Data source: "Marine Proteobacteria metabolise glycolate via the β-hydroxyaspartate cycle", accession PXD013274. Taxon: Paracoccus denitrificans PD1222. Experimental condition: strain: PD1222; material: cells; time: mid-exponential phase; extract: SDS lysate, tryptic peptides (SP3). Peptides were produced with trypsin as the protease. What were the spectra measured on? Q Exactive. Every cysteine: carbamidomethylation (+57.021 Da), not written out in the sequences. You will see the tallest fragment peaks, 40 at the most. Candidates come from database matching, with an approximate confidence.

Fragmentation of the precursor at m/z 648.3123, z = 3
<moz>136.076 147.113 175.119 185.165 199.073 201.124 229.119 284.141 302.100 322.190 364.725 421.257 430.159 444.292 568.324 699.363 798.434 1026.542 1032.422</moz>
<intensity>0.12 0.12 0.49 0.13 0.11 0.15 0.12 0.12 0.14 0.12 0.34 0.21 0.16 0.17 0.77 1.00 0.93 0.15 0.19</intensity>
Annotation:
175.119 y1
199.073 b2-H2O
201.124 int SI
229.119 int DI
302.100 int DAD
322.190 y2
421.257 y3
430.159 int QDAD
568.324 y4
699.363 y5
798.434 y6
1026.542 y8
1032.422 b10
Assignment: ESGSIEQDADIVMFVFR (99%)
Modified residues: none
Monoisotopic mass: 1941.9142 Da
Precursor mass error: +0.4 ppm
Explained intensity: 82%
Bonds covered: 8 of 16
Protein: Replicative DNA helicase (Pden_4469, A1BAI9)
Residues: 412-428
Measured neutral mass: 1941.915 Da